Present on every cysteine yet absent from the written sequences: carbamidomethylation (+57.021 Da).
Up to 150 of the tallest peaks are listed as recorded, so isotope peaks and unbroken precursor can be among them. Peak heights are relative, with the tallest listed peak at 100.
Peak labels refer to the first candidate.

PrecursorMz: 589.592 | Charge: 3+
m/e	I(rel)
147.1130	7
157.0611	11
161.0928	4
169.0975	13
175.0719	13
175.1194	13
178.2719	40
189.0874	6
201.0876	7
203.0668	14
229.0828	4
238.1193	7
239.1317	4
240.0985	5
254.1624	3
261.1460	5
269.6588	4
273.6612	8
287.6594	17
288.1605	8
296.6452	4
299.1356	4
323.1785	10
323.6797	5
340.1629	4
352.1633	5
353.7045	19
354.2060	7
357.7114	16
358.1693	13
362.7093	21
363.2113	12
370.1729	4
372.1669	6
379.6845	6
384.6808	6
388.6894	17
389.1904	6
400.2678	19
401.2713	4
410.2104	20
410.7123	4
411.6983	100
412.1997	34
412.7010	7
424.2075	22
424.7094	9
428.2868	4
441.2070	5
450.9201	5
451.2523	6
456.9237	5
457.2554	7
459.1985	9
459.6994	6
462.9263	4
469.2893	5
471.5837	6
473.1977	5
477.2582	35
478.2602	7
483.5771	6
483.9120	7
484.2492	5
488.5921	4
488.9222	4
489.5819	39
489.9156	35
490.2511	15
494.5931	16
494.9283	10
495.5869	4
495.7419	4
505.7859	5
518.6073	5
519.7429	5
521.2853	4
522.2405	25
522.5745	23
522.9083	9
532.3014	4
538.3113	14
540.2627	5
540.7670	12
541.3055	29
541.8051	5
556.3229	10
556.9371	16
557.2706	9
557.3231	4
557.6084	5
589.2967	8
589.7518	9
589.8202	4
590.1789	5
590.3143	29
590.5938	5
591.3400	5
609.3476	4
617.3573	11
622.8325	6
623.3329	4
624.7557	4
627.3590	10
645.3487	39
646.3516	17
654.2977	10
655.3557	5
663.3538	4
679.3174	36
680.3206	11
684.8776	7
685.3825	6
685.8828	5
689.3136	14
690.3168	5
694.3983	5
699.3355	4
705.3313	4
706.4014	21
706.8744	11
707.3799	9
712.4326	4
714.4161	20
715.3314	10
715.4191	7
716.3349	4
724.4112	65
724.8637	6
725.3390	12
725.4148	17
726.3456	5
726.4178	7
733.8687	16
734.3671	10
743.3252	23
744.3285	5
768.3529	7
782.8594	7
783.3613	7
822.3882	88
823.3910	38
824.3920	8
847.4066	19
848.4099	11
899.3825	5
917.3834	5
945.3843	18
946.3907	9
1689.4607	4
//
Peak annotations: 175.12 (y1) | 400.27 (y3) | 654.30 (y5) | 725.34 (y6) | 822.39 (y7) | 411.70 (y7 2+) | 495.74 (y9 2+) | 782.86 (y14 2+) | 522.24 (y14 3+) | 203.07 (b2) | 945.38 (b9) | 473.20 (b9 2+) | 469.29 (y4-H3PO4) | 556.32 (y5-H3PO4) | 627.36 (y6-H3PO4) | 724.41 (y7-H3PO4) | 362.71 (y7-H3PO4 2+) | 733.87 (y14-H3PO4 2+) | 296.65 (b6-H2O 2+) | 679.32 (b7-H3PO4) | 340.16 (b7-H3PO4 2+) | 388.69 (b8-H3PO4 2+) | 847.41 (b9-H3PO4) | 424.21 (b9-H3PO4 2+) | 175.07 (a2) | 917.38 (a9) | 556.94 (p-H3PO4 3+) | 169.10 (int(PA)) | 254.16 (int(PR)) | 363.21 (y7-H3PO4 2+ 13C) | 389.19 (b8-H3PO4 2+ 13C) | 401.27 (y3 13C) | 412.20 (y7 2+ 13C) | 412.70 (y7 2+ 13C2) | 424.71 (b9-H3PO4 2+ 13C) | 522.57 (y14 3+ 13C) | 522.91 (y14 3+ 13C2) | 557.27 (p-H3PO4 3+ 13C) | 557.32 (y5-H3PO4 13C) | 557.61 (p-H3PO4 3+ 13C2) | 680.32 (b7-H3PO4 13C) | 725.41 (y7-H3PO4 13C) | 726.35 (y6 13C) | 726.42 (y7-H3PO4 13C2) | 734.37 (y14-H3PO4 2+ 13C) | 783.36 (y14 2+ 13C) | 823.39 (y7 13C) | 824.39 (y7 13C2) | 848.41 (b9-H3PO4 13C) | 946.39 (b9 13C)
Best candidate: SDPRGPS(+79.97)PAPASS(+79.97)PKR, very likely
Mods: phosphorylation on S7 and phosphorylation on S13
Share of listed intensity explained: 47%
Backbone bonds with an ion: 7 of 15
Neutral mass: 1765.754 Da

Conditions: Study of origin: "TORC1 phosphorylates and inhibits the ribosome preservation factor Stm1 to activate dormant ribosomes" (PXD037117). Species in the dataset: Saccharomyces cerevisiae and Homo sapiens. Sample conditions: extract: phosphopeptides (Fe(III)-IMAC enrichment). Instrument = Orbitrap Fusion Lumos.